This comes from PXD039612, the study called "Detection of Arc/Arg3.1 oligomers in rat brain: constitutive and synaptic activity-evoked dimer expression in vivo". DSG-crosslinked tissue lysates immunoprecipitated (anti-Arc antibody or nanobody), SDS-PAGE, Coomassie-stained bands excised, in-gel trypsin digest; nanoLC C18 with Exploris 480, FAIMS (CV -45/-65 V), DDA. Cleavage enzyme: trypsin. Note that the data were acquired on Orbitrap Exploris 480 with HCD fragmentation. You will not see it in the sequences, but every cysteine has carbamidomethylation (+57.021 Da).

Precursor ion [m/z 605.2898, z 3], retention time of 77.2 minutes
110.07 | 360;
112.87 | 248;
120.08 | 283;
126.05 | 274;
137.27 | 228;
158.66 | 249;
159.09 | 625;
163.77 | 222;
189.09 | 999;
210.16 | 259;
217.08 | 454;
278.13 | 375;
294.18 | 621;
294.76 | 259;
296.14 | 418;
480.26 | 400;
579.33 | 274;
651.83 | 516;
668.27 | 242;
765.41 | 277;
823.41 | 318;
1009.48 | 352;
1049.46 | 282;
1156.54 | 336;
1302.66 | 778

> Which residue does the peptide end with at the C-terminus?
Lysine, written K.

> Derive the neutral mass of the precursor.
Applying (m/z − 1.00728) × 3 yields 1812.848 Da.

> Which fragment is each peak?
110.07: Imm-H | 120.08: Imm-F | 159.09: Imm-W | 189.09: a2 | 217.08: b2 | 278.13: int(ASH-H2O) | 294.18: y2 | 296.14: int(ASH) | 480.26: y3 | 579.33: y4 | 651.83: y10^2 | 765.41: y5 | 1009.48: y7 | 1049.46: b10 | 1302.66: y10

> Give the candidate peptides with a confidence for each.
SEASHPPVDEWVWFK
Reliability: near certain